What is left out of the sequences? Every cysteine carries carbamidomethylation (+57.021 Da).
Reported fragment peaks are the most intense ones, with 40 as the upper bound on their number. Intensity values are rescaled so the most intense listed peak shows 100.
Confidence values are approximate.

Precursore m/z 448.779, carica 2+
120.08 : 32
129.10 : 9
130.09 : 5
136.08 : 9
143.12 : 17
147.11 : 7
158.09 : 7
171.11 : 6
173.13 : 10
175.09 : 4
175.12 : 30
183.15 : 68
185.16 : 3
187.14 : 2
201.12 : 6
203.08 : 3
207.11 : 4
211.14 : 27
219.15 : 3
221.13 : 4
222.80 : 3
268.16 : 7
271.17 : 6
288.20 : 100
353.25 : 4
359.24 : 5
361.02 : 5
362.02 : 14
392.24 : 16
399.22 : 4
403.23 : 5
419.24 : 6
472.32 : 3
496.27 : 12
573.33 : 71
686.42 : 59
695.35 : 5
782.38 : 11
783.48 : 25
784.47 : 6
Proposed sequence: IPLGLDLR (0.99)
Modifications: none; Elemental formula: C41H73N11O11; Monoisotopic mass: 895.5491 Da; Bond coverage: 6 of 7; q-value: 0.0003; From protein: SURP and G-patch domain-containing protein 2 (Sugp2, Q8CH09); Location: 288-295; Taxon: Mus musculus; Neutral mass: 895.543 Da; Order not shown by the fragments: G4-L5
Fragment annotation:
* 175.12 = y1
* 288.20 = y2
* 403.23 = y3
* 573.33 = y5
* 686.42 = y6
* 392.24 = y7++
* 211.14 = b2
* 158.09 = y1-NH3
* 271.17 = y2-NH3
* 183.15 = a2
* 143.12 = internal LG-CO
* 171.11 = internal LG
* 268.16 = internal PLG
* 399.22 = internal LGLD
* 496.27 = internal PLGLD

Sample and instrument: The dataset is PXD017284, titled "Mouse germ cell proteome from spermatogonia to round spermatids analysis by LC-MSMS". The sample comes from Mus musculus. Recorded for this sample: material: male germ cells; fraction: fraction 4. Cleavage enzyme: trypsin. Which instrument and fragmentation? Q Exactive HF and HCD.